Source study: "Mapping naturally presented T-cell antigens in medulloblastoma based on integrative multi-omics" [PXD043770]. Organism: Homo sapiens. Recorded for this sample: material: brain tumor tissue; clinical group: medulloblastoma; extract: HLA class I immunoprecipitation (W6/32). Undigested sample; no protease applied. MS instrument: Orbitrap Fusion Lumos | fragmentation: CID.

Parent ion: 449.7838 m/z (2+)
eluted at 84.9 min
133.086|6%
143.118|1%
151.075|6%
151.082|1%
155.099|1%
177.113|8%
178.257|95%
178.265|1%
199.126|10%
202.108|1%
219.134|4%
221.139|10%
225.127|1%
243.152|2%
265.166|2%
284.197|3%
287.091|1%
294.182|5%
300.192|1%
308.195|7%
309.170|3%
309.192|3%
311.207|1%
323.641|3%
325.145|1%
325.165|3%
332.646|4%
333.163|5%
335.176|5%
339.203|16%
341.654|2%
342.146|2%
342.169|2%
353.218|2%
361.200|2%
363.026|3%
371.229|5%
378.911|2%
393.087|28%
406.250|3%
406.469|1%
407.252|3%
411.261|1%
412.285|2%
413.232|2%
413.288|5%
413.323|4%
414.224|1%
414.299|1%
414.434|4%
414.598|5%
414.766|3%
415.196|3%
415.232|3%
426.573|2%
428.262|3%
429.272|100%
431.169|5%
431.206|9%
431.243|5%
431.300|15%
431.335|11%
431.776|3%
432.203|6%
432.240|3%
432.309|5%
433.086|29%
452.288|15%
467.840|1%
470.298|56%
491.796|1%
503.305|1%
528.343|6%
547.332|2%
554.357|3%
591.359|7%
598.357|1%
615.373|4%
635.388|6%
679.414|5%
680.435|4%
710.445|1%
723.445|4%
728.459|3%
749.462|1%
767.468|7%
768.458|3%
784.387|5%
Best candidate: GIISVPLSI
Certainty: near certain
Mods: none | Error: -0.5 ppm | Share of listed intensity explained: 34% | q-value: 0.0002 | Source protein: Dehydrogenase/reductase SDR family member 7 (DHRS7, Q9Y394) | Location: 193-201 | Organism: Homo sapiens | Precursor neutral mass: 897.553 Da | Residues the ladder does not order: G1-I2, P6-L7
Fragment assignments:
mz,ion
143.118,a2
219.134,y2
284.197,b3
300.192,internal-ISV
353.218,b4-18
371.229,b4
411.261,y4-18
429.272,y4
452.288,b5-18
470.298,b5
528.343,y5
615.373,y6
680.435,b7
710.445,y7-18
728.459,y7
749.462,b8-18
767.468,b8